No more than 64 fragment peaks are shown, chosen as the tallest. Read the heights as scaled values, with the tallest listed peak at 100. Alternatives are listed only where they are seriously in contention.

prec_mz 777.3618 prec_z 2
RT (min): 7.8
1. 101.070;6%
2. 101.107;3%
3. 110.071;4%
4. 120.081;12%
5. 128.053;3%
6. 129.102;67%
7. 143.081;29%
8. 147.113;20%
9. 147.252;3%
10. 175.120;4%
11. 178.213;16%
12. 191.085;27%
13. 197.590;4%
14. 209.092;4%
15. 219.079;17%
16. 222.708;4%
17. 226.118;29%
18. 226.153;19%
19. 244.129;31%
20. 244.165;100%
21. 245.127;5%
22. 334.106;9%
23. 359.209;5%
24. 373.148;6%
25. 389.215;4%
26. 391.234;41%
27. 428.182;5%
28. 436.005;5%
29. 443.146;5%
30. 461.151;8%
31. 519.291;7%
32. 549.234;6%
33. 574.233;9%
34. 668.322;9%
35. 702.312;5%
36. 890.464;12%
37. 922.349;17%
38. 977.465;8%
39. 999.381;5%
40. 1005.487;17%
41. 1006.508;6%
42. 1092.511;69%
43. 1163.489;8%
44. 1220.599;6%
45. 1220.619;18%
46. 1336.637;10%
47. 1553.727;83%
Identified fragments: [(147.113, "y1 +K"), (244.165, "y2 +P"), (391.234, "y3 +F"), (519.291, "y4 +Q"), (890.464, "y7 +EEL"), (1005.487, "y8 +D"), (1092.511, "y9 +S"), (1220.619, "y10 +K"), (668.322, "y11^2+ +D"), (219.079, "b2 +SM"), (334.106, "b3 +D"), (549.234, "b5 +KS"), (922.349, "b8 +DEE"), (1163.489, "b10 +LQ"), (129.102, "y1-H2O"), (226.153, "y2-H2O"), (191.085, "a2"), (244.129, "int. DK"), (245.127, "int. FP"), (389.215, "int. LQF"), (461.151, "int. SDEE"), (101.070, "Q immonium"), (101.107, "K immonium"), (120.081, "F immonium")]
Likeliest peptide: SMDKSDEELQFPK (confident)
Chemical formula: C66H104N16O25S; Calculated mass: 1552.7079 Da; Precursor error: +0.7 ppm; Share of listed intensity explained: 67%; Backbone bonds with an ion: 10 of 12; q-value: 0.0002

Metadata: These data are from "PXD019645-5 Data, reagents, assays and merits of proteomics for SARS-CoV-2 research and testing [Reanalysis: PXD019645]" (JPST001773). Protein cleavage by trypsin. Instrument: Orbitrap Fusion Lumos.